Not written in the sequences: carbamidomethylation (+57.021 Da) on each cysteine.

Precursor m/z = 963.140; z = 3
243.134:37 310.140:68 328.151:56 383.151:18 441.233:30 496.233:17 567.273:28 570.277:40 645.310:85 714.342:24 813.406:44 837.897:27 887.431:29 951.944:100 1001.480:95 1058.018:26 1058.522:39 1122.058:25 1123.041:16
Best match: MNHLAFVKDPDGYWVEVIQPTELEG - good, 90%
Modifications: none | Elemental formula: C132H195N31O40S | Calculated mass: 2886.3898 Da | Matched intensity: 98% | Cleavages seen: 11 of 24 | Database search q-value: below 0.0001 | Protein match: Lactoylglutathione lyase (gloA, Q88GF8) | Location: 151-175
Identified fragments:
243.134 37 internal EL
310.140 68 internal PTE-H2O
328.151 56 internal PTE
383.151 18 b3
441.233 30 internal PTEL
496.233 17 b4
567.273 28 b5
570.277 40 internal PTELE
645.310 85 y6
714.342 24 b6
813.406 44 b7
837.897 27 b14++
887.431 29 b15++
951.944 100 b16++
1001.480 95 b17++
1058.018 26 b18++
1058.522 39 b18++ isotope
1122.058 25 b19++
1123.041 16 unassigned

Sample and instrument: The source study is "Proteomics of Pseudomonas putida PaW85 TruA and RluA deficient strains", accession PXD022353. In terms of species, the sample is from Pseudomonas putida KT2440. Sample details: strain: PaW85 (KT2440 isogenic); material: whole cells; genotype: truA deletion; medium: M9 glucose + casamino acids; time: mid-log phase. Enzyme: trypsin. Spectrometer: LTQ Orbitrap XL.